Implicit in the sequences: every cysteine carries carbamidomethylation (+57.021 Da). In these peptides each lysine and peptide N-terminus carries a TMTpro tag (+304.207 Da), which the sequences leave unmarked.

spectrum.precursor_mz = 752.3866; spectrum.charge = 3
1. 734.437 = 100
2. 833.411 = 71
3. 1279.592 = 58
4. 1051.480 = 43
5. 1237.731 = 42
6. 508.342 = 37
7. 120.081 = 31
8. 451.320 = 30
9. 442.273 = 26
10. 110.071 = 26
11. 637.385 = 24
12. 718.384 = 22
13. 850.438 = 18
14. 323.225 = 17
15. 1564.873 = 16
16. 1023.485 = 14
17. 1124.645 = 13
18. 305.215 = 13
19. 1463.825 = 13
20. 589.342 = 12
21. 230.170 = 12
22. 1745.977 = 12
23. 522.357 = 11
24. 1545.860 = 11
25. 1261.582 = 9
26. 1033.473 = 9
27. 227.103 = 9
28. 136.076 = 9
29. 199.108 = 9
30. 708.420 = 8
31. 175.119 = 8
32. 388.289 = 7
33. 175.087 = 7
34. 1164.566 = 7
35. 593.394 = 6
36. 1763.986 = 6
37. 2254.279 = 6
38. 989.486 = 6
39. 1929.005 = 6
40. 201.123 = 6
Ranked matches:
1) HFEDW[Dioxidation]IDLEPEGK: 90%
Mods: dioxidation on W5
Monoisotopic mass: 2254.1403 Da
Matched intensity: 70%
Cleavages seen: 11 of 12
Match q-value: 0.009
From protein: Protein kinase C epsilon type (Prkce, P09216)
Precursor neutral mass: 2254.138 Da
Stretches of unproven order: L8-E9
Interpreted peaks: y1+ at 451.320; y2+ at 508.342; y3+ at 637.385; y4+ at 734.437; b1+ at 442.273; b2+ at 589.342; b3+ at 718.384; b4+ at 833.411; b5+ at 1051.480; b6+ at 1164.566; b7+ at 1279.592; b5-H2O+ at 1033.473; b7-H2O+ at 1261.582; a5+ at 1023.485; internal EP-CO at 199.108; internal EP at 227.103; imm(H) at 110.071; imm(F) at 120.081; whole tag at 305.215

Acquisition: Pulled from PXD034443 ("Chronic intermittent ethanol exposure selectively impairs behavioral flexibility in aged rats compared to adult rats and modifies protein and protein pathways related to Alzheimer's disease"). Source organism: Rattus norvegicus. Sample conditions: material: hippocampus; time: young adult (8 weeks old at start); tmt mix: ethanol gavage and water gavage rats; fraction: 19. Enzymatic digestion was performed using trypsin. Mass spectrometer used: Q Exactive HF.